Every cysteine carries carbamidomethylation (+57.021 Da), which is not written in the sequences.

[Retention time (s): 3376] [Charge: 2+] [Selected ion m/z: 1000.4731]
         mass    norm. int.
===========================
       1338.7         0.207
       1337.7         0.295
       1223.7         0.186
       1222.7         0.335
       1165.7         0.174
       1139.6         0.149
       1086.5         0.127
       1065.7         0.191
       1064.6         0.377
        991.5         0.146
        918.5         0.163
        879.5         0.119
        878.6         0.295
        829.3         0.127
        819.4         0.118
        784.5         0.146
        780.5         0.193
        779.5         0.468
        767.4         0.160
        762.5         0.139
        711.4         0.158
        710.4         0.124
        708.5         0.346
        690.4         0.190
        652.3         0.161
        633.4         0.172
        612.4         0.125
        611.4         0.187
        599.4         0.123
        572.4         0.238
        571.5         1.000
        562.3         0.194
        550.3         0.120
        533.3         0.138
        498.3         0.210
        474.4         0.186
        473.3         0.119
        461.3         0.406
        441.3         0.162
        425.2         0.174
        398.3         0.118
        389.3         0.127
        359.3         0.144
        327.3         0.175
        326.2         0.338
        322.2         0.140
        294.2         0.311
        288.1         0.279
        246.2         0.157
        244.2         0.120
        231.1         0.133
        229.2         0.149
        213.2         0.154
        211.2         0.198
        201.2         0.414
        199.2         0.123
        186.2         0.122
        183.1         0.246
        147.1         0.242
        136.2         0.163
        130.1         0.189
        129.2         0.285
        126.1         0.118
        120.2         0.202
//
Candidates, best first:
- EVDDGFDGTWVAHPDLVK: almost certain, 99%
Elemental formula: C90H130N22O30 | Theoretical neutral mass: 1998.9323 Da | Cleavages seen: 13 of 17 | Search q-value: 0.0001 | Taxon: Exaiptasia diaphana | Precursor neutral mass: 1998.932 Da | Order not shown by the fragments: E1-V2, D3-F6
Ions assigned: 120.2: imm(F); 129.2: y1-H2O+; 147.1: y1+; 201.2: a2+; 211.2: b2-H2O+; 229.2: b2+; 246.2: y2+; 326.2: b3-H2O+; 359.3: y3+; 474.4: y4+; 498.3: b5-H2O+; 571.5: y5+; 572.4: y5+ iso1; 708.5: y6+; 762.5: y7-NH3+ or y14-H2O++; 779.5: y7+; 780.5: y7+ iso1; 878.6: y8+; 879.5: y8+ iso1; 918.5: b9-H2O+ or b17-H2O++; 991.5: precursor-H2O++; 1064.6: y9+; 1065.7: y9+ iso1; 1165.7: y10+; 1222.7: y11+; 1223.7: y11+ iso1; 1337.7: y12+; 1338.7: y12+ iso1

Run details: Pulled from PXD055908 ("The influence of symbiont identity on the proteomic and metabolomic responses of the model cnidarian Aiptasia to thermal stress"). Sample: Exaiptasia diaphana. Recorded for this sample: material: host tissue fraction (symbionts removed). The peptides result from digestion with trypsin. Instrument: Orbitrap Fusion Lumos (fragmentation by HCD). Fragments were measured at unit resolution, so match them within 0.5 m/z.